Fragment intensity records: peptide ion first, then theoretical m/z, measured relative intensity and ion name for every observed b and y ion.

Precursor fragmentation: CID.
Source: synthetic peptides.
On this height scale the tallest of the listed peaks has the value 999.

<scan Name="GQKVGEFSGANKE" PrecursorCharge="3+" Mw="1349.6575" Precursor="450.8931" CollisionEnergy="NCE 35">
<mzs>148.0604 186.0873 231.1214 235.6397 259.6321 276.1554 300.1610 303.1481 314.1823 373.6952 376.6823 390.1983 413.2507 417.2112 441.2036 461.2354 469.7143 470.2722 481.2405 518.2569 519.2485 538.2620 583.2960 599.3148 602.3094 605.2889 746.3832 752.3574 833.4152</mzs>
<intensities>131 107 24 48 119 36 36 392 59 166 369 214 95 606 226 274 48 48 71 999 416 36 571 238 892 404 202 48 59</intensities>
<annotation>"y_1" "b_2" "y_4^2" "b_5^2" "y_5^2" "y_2" "b_6^2" "y_6^2" "b_3" "b_7^2" "y_7^2" "y_3" "b_4" "b_8^2" "y_8^2" "y_4" "y_9^2" "b_5" "b_10^2" "y_5" "y_10^2" "b_11^2" "y_11^2" "b_6" "b_12^2" "y_6" "b_7" "y_7" "b_8"</annotation>
</scan>

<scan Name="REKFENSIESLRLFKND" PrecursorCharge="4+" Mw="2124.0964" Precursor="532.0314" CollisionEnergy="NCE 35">
<mzs>230.7905 248.0877 268.8048 281.1608 286.1510 297.8155 331.5223 345.6821 376.1827 396.7218 402.7036 407.5350 412.2312 414.2459 445.2297 446.2196 453.2638 479.2562 496.7798 497.2634 502.7616 522.2704 523.2511 534.9581 561.3143 567.2829 571.2932 583.9810 610.7990 613.9915 617.8431 626.6793 636.3351 657.0057 661.3591 664.6935 667.3409 690.3569 718.3806 745.3915 782.9019 792.4363 801.9335 804.3999 856.4361 875.4678 891.4319 939.5153 992.5524 1121.5950</mzs>
<intensities>145 130 14 58 116 14 72 87 72 14 87 29 29 188 29 87 29 145 261 608 101 29 898 130 492 116 58 159 43 43 405 999 72 29 521 116 43 261 507 217 116 29 116 58 72 521 29 43 29 29</intensities>
<annotation>"b_5^3" "y_2" "b_6^3" "b_4^2" "b_2" "b_7^3" "y_8^3" "b_5^2" "y_3" "y_6^2" "b_6^2" "b_10^3" "y_10^3" "b_3" "b_11^3" "b_7^2" "y_7^2" "y_12^3" "y_8^2" "b_12^3" "b_8^2" "y_13^3" "y_4" "b_13^3" "b_4" "b_9^2" "y_14^3" "b_14^3" "b_10^2" "y_15^3" "y_10^2" "b_15^3" "y_5" "y_16^3" "y_11^2" "b_16^3" "b_11^2" "b_5" "y_12^2" "b_12^2" "y_13^2" "y_6" "b_13^2" "b_6" "y_14^2" "b_14^2" "b_7" "b_15^2" "y_8" "y_9"</annotation>
</scan>

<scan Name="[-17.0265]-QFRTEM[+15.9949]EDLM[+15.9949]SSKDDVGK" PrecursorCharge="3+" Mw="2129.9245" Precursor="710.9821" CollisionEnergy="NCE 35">
<mzs>204.1343 303.2027 374.6954 415.2088 418.2296 461.1922 491.7291 516.2565 518.7056 533.2566 548.2712 575.2477 605.7846 645.2991 648.7654 661.3515 670.3059 692.2814 743.8236 748.3835 792.3345 799.8449 808.3449 835.4156 857.3584 858.8688 914.8718 921.3771 964.4061 982.4510 992.9168 1036.4041 1095.5350 1149.4882 1296.5236 1383.5555 1470.5875</mzs>
<intensities>10 340 10 20 100 10 60 120 30 70 340 30 70 70 30 70 40 50 40 60 60 10 20 210 190 50 999 70 70 80 40 410 10 130 50 20 30</intensities>
<annotation>"y_2" "y_3" "y_7^2" "b_3" "y_4" "b_7^2" "y_9^2" "b_4" "b_8^2" "y_5" "y_10^2" "b_9^2" "y_11^2" "b_5" "b_10^2" "y_6" "y_12^2" "b_11^2" "y_13^2" "y_7" "b_6" "b_13^2" "y_14^2" "y_8" "b_14^2" "y_15^2" "b_15^2" "b_7" "b_16^2" "y_9" "b_17^2" "b_8" "y_10" "b_9" "b_10" "b_11" "b_12"</annotation>
</scan>

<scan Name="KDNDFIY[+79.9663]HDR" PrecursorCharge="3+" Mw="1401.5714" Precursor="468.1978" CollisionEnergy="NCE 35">
<mzs>175.1190 214.1060 244.1292 290.1459 335.6209 358.1721 392.1629 427.2048 465.6971 473.1991 488.6942 523.2106 557.2237 580.2321 614.7372 620.2675 637.7455 670.2345 733.3515 783.3185 976.3812</mzs>
<intensities>150 50 20 90 260 10 170 210 30 50 10 60 50 240 270 220 999 500 90 70 10</intensities>
<annotation>"y_1" "y_3^2" "b_2" "y_2" "y_4^2" "b_3" "y_5^2" "y_3" "y_6^2" "b_4" "b_7^2" "y_7^2" "b_8^2" "y_8^2" "b_9^2" "b_5" "y_9^2" "y_4" "b_6" "y_5" "b_7"</annotation>
</scan>